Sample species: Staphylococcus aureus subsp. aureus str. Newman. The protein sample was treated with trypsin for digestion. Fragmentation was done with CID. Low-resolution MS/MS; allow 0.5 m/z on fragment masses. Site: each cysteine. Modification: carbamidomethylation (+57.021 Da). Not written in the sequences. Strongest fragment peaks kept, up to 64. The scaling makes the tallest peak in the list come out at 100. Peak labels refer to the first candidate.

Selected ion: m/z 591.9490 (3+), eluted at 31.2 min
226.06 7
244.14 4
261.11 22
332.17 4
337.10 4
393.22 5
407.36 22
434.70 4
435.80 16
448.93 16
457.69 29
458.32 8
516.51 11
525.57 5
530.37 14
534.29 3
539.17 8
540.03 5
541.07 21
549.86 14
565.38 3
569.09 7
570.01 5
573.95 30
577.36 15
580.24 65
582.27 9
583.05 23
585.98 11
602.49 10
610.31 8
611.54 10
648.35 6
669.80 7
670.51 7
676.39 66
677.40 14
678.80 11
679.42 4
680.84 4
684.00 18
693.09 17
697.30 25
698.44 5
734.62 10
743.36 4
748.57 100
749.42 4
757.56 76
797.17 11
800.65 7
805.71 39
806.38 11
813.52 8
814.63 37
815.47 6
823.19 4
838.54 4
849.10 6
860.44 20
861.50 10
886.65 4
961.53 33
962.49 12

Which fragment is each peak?
261.11: y2 +NK, 610.31: y5 +GYE, 697.30: y6 +S, 860.44: y7 +Y, 961.53: y8 +T, 549.86: y9^2+ +H, 577.36: b4, 676.39: b5 +V, 813.52: b6 +H, 407.36: b6^2+, 457.69: b7^2+ +T, 583.05: b9^2+ +YS, 611.54: b10^2+ +G, 693.09: b11^2+ +Y, 757.56: b12^2+ +E, 814.63: b13^2+ +N, 244.14: y2-17, 679.42: y6-18, 448.93: b7-18^2+, 530.37: b8-18^2+, 573.95: b9-18^2+, 602.49: b10-18^2+, 684.00: b11-18^2+, 748.57: b12-18^2+, 585.98: parent-18^3+, 677.40: b5 13C, 698.44: y6 13C, 861.50: y7 13C, 962.49: y8 13C

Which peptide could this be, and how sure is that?
- RWYAVHTYSGYENK | 0.99

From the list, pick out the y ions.
y2, y5, y6, y7, y8 and y9.

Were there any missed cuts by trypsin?
The chain stayed uncut after R1, which makes 1.